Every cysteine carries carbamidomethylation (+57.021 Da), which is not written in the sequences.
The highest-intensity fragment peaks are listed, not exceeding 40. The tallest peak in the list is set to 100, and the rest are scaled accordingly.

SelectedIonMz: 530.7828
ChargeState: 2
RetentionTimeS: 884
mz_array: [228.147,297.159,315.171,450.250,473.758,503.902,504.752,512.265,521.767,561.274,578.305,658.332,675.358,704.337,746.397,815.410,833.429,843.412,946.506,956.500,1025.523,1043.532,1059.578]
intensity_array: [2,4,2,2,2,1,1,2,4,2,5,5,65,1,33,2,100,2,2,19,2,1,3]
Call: NLSAPQQFR (confidence 99%)
Formula: C46H73N15O14; Precursor mass error: +4.6 ppm; Intensity explained: 87%; Bonds covered: 6 of 8; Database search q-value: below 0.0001; Observed mass: 1059.551 Da
Peak annotations: [(297.159, "b3-H2O"), (315.171, "b3"), (450.250, "y3"), (473.758, "y8^2+"), (521.767, "precursor-H2O^2+"), (561.274, "y4-NH3"), (578.305, "y4"), (658.332, "y5-NH3"), (675.358, "y5"), (746.397, "y6"), (815.410, "y7-H2O"), (833.429, "y7"), (946.506, "y8")]

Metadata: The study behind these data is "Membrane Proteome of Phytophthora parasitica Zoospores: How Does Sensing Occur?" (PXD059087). Taxon: Phytophthora nicotianae. Protein cleavage by trypsin. The instrument was timsTOF Pro.